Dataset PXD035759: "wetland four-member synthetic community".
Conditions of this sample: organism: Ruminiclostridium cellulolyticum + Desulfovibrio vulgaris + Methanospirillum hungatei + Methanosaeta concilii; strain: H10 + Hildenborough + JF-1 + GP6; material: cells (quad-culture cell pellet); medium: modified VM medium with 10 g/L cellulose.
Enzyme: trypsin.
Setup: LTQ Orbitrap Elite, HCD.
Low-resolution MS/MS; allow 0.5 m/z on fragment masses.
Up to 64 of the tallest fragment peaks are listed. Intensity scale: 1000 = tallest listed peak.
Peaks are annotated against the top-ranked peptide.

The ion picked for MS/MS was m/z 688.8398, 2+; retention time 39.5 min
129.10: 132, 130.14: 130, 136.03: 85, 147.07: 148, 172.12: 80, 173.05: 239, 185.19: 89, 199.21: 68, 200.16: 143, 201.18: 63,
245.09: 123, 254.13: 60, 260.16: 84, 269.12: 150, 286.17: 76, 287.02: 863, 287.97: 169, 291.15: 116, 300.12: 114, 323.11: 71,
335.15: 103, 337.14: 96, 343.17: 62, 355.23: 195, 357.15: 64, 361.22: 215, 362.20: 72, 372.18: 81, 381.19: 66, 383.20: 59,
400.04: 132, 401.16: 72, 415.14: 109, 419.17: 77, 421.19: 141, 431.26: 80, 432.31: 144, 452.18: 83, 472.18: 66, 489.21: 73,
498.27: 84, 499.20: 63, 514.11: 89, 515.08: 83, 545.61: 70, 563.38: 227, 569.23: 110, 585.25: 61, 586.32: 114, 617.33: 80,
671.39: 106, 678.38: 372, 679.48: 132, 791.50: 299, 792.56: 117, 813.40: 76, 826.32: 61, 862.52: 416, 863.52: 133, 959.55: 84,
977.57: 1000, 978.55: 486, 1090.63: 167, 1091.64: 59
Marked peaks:
129.10	y1-H2O
147.07	y1
173.05	b2
260.16	y2
269.12	b3-H2O
287.02	b3
343.17	y3-H2O
361.22	y3
362.20	y3 M+1
372.18	a4
383.20	b4-NH3
432.31	y4
489.21	y9^2
498.27	b5-NH3
563.38	y5
569.23	b6-NH3
586.32	b6
671.39	a7
678.38	y6
679.48	y6 M+1
791.50	y7
792.56	y7 M+1
862.52	y8
863.52	y8 M+1
959.55	y9-H2O
977.57	y9
978.55	y9 M+1
1090.63	y10
1091.64	y10 M+1
Likeliest peptide: DGNIDAIDMATLK
How sure: firm
Other contenders: none close
PTMs: none | Theoretical neutral mass: 1375.6653 Da | Matched intensity: 66% | Bonds covered: 11 of 12 | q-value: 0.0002 | Protein match: Endoglucanase G (celCCG, P37700) | Precursor neutral mass: 1375.665 Da | Order not fixed by the main ion series: D1-G2